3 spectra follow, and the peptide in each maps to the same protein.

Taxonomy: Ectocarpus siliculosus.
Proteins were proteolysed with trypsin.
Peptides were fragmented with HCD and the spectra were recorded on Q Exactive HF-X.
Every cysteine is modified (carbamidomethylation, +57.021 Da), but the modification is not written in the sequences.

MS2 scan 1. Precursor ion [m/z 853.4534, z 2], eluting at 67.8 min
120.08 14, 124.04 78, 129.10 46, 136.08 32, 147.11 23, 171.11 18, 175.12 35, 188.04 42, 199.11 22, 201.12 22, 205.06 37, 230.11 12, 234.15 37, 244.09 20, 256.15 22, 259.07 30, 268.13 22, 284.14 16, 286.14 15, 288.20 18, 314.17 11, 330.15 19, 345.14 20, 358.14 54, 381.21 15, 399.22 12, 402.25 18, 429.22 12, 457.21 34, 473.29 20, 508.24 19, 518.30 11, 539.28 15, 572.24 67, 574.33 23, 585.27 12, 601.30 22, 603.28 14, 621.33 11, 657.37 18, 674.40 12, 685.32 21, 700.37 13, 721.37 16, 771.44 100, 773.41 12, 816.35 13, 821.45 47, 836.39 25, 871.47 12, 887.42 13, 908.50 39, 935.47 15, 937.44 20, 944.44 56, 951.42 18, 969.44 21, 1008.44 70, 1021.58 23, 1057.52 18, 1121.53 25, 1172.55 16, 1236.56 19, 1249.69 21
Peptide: [-17.0265]-QM[+15.9949]VVDIIHPGVANVSK (confidence 0.99)
Marked peaks: 147.11 y1 +K, 234.15 y2 +S, 518.30 y5 +ANV, 771.44 y8 +PGV, 908.50 y9 +H, 1021.58 y10 +I, 1249.69 y12 +DI, 259.07 b2 +[-17.0265]-QM[+15.9949], 358.14 b3 +V, 457.21 b4 +V, 572.24 b5 +D, 685.32 b6 +I, 935.47 b8 +IH, 129.10 y1-H2O, 508.24 b5-CH4SO, 871.47 b8-CH4SO, 621.33 b12-H2O++, 330.15 a3, 429.22 a4, 821.45 prec-CH4SO++, 314.17 int(VVD)

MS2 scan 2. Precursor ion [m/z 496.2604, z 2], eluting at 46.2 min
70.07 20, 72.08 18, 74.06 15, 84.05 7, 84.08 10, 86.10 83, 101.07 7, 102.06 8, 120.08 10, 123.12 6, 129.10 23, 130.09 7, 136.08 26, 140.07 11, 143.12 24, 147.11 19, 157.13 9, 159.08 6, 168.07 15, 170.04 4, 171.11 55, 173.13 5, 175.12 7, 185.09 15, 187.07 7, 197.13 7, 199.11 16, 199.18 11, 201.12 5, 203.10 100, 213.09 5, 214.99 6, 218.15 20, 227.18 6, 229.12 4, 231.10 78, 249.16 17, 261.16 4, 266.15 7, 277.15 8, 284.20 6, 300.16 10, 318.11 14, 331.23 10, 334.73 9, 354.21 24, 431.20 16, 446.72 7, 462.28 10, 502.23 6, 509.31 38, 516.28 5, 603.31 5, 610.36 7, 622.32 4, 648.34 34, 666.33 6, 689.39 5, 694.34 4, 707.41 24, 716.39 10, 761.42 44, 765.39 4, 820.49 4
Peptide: TELGEMIAK (confidence 0.99)
Marked peaks: 147.11 y1 +K, 218.15 y2 +A, 331.23 y3 +I, 462.28 y4 +M, 648.34 y6 +GE, 761.42 y7 +L, 231.10 b2 +TE, 129.10 y1-H2O, 130.09 y1-NH3, 201.12 y2-NH3, 213.09 b2-H2O, 74.06 a1, 203.10 a2, 143.12 int(LG-CO), 159.08 int(GE-CO), 171.11 int(LG), 187.07 int(GE), 300.16 int(ELG), 318.11 int(GEM), 431.20 int(LGEM), 84.05 immonium E-H2O, 84.08 immonium K-NH3, 86.10 immonium L/I, 102.06 immonium E

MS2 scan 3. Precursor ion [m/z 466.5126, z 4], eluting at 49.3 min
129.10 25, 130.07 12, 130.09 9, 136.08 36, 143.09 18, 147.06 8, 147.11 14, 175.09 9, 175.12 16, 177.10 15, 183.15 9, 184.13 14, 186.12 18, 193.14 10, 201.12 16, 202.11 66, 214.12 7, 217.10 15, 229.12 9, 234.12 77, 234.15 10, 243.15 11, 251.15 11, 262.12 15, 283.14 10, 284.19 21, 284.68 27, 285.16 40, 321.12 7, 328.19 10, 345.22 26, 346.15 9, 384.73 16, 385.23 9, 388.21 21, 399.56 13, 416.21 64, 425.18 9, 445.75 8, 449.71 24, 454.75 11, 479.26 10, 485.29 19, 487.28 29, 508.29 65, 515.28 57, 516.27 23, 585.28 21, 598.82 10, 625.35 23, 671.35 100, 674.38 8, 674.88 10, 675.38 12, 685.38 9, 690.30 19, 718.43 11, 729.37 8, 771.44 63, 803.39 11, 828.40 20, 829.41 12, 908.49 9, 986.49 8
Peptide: RQMVVDIIHPGVANVSK (confidence 0.99)
Marked peaks: 147.11 y1 +K, 234.15 y2 +S, 674.38 y7, 771.44 y8 +P, 908.49 y9 +H, 454.75 y9++, 625.35 y12++ +DII, 674.88 y13++ +V, 285.16 b2 +RQ, 416.21 b3 +M, 515.28 b4 +V, 729.37 b6 +VD, 129.10 y1-H2O, 130.09 y1-NH3, 445.75 y9-H2O++, 388.21 a3, 487.28 a4, 328.19 int(VDI), 479.26 int(DIIH), 675.38 y13++ isotope
Likely interfering peptide: NFYYGIR, 2+, precursor 466.73. Ions: 175.12 y1, 262.12 b2, 345.22 y3, 425.18 b3, 508.29 y4, 671.35 y5

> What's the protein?
40S ribosomal protein S24 (Esi_0002_0192, D7FQ68).

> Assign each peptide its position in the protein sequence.
RQMVVDIIHPGVANVSK (21-37), QMVVDIIHPGVANVSK (22-37), TELGEMIAK (38-46).

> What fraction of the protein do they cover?
The sequence coverage is 26 of 135 residues, equal to 19%.